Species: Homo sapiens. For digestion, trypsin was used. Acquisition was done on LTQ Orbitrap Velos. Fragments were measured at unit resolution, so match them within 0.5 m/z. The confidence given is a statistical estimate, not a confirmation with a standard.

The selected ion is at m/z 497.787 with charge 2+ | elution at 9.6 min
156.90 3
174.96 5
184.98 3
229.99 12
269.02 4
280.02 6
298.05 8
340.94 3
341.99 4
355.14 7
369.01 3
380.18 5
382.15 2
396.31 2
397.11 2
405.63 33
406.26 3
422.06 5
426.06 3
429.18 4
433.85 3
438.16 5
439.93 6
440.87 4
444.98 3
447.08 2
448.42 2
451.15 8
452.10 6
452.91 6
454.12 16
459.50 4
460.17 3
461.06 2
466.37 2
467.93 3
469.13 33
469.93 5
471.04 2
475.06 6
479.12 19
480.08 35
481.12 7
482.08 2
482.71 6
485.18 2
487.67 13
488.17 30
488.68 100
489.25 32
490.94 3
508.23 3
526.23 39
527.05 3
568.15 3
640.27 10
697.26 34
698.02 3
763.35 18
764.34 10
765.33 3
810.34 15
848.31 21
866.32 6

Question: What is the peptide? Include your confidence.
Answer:
- SPLGNPPGKK (0.99)

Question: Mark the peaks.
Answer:
156.90  a2
184.98  b2
280.02  b3-H2O
298.05  b3
355.14  b4
405.63  y8(2+)
429.18  y4
451.15  b5-H2O
454.12  y9(2+)
469.13  b5
488.68  precursor-H2O(2+)
508.23  y5-H2O
526.23  y5
527.05  y5 iso1
640.27  y6
697.26  y7
810.34  y8
848.31  b9

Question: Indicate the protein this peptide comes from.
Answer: Complement C1r subcomponent (C1R, P00736), residues 94 to 103.

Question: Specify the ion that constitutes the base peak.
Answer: m/z: 488.68 | Ion: precursor-H2O(2+) | Description: the whole peptide after loss of water

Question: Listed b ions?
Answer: b2, b3, b4, b5 and b9.

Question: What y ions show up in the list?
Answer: y4, y5, y6, y7, y8 and y9.